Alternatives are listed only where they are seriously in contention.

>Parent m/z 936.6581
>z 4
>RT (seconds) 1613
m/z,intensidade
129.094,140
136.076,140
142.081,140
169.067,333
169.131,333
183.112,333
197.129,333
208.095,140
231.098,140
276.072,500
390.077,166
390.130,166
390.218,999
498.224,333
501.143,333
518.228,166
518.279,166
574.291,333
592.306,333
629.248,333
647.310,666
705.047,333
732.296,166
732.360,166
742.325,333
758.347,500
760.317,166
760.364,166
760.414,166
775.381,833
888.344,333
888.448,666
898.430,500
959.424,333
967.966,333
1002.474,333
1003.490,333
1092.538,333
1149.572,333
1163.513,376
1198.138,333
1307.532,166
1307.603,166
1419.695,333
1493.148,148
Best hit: EGVTEMLLENHPLDC[Carbamidomethyl]PVC[Carbamidomethyl]DQGGEC[Carbamidomethyl]DLQEQSQR
ID confidence: 90%
PTMs: carbamidomethylation on C15, carbamidomethylation on C18 and carbamidomethylation on C24
Chemical formula: C150H239N45O59S4
Calculated monoisotopic mass: 3742.5968 Da
Precursor mass error: +1.7 ppm
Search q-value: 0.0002
Neutral mass: 3742.603 Da
Fragment assignments: b5-H2O+ at 498.224, b6-H2O+ at 629.248, y5+ at 647.310, b13++ at 732.360, y6-NH3+ at 758.347, b7+ at 760.364, y6+ at 775.381, y7+ at 888.448, b17-NH3++ at 959.424, b17++ at 967.966, b9+ at 1002.474, y8+ at 1003.490, y9+ at 1163.513

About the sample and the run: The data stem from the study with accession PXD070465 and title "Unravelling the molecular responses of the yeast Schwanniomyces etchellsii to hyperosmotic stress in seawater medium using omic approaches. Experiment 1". The peptides result from digestion with trypsin. The data come from TripleTOF 6600+.